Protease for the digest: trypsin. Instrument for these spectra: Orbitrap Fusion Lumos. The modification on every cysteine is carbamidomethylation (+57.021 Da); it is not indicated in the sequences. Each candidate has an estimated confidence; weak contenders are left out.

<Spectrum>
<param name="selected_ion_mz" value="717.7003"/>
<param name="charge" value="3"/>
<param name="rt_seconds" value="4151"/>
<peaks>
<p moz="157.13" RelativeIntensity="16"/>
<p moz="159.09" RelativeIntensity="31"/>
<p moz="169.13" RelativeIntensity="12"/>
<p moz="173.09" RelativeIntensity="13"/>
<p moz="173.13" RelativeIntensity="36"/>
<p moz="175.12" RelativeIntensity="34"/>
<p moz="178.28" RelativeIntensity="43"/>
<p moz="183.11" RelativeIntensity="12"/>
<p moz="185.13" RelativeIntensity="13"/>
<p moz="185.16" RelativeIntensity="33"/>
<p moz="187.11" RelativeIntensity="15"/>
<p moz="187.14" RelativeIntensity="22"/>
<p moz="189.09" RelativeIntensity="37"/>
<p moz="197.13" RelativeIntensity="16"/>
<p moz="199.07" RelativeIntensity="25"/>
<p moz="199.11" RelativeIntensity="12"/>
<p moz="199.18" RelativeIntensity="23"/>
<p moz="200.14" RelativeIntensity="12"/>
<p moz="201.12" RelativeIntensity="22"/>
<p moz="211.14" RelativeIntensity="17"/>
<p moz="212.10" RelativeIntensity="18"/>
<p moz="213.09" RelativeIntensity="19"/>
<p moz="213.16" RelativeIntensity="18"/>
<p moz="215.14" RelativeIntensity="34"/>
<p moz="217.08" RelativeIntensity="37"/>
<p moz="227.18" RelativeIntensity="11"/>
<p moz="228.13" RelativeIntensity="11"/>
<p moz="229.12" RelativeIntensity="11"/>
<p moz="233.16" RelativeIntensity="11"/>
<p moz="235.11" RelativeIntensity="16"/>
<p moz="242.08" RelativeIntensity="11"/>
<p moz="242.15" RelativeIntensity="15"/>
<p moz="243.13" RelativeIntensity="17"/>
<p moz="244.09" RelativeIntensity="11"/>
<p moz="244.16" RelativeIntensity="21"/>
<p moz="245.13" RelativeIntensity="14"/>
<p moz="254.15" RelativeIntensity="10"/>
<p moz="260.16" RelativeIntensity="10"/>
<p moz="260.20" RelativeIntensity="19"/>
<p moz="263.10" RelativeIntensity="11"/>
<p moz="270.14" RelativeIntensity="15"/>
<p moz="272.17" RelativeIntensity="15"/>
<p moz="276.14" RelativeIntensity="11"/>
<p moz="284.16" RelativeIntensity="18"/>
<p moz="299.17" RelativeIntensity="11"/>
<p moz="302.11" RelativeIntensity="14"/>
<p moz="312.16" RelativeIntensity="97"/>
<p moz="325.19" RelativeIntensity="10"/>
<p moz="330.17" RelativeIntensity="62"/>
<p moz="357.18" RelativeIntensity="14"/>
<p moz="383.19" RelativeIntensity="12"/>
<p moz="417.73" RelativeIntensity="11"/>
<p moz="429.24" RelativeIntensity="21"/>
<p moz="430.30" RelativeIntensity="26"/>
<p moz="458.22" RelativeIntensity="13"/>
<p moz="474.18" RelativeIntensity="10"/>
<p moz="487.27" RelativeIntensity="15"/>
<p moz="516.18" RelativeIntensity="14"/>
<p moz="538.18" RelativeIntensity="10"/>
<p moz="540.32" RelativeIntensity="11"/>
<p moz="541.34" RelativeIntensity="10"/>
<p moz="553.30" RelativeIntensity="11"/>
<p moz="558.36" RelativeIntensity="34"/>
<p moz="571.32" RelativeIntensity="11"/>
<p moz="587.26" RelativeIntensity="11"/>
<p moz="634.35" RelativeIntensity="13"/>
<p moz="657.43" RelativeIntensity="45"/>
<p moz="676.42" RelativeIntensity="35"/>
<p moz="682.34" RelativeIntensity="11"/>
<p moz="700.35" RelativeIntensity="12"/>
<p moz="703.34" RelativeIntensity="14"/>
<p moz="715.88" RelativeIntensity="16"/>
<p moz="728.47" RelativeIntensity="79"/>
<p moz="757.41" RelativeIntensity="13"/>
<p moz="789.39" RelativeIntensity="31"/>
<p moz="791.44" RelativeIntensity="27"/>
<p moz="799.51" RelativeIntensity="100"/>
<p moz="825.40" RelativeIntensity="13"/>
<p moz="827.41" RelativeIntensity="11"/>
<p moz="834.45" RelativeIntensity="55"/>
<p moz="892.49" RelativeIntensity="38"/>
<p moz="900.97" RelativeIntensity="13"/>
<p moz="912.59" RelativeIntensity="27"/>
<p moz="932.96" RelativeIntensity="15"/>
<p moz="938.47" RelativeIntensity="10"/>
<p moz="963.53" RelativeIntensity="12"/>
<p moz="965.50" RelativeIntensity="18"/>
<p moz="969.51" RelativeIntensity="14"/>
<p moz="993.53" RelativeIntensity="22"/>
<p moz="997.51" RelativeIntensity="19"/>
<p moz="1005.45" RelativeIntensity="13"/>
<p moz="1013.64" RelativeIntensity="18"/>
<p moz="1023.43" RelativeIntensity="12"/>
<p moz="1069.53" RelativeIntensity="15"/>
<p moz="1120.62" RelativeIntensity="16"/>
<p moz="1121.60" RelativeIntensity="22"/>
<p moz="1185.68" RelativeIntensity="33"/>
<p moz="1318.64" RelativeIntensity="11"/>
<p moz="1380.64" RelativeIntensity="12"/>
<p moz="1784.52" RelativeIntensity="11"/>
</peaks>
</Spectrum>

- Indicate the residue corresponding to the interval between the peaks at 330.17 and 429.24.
  Delta = 99.07; match: valine (V) (residue mass 99.07).

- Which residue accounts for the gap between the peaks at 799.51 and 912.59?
  Measured gap 113.08 versus residue mass 113.08: a match to leucine or isoleucine (L/I).

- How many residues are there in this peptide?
  The peptide is 21 residues long.

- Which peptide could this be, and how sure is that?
  N(+0.98)TLVGSDDYGDTLAAVQGLLK
Confidence: very strong, 98%

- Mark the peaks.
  {"187.14": "y3++", "189.09": "a2", "199.07": "b2-H2O", "217.08": "b2", "242.15": "internal AAV", "260.20": "y2", "299.17": "internal AVQ", "312.16": "b3-H2O", "330.17": "b3", "429.24": "b4", "430.30": "y4", "541.34": "y5-NH3", "558.36": "y5", "657.43": "y6", "728.47": "y7", "799.51": "y8", "912.59": "y9", "1013.64": "y10", "1023.43": "b10", "1185.68": "y12"}

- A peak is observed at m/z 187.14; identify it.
  Peak at m/z 187.14, assigned y3++: the last 3 residues (LLK), charge 2+.

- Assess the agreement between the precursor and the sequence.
  Error +2.2 ppm vs. calculated m/z 717.6987.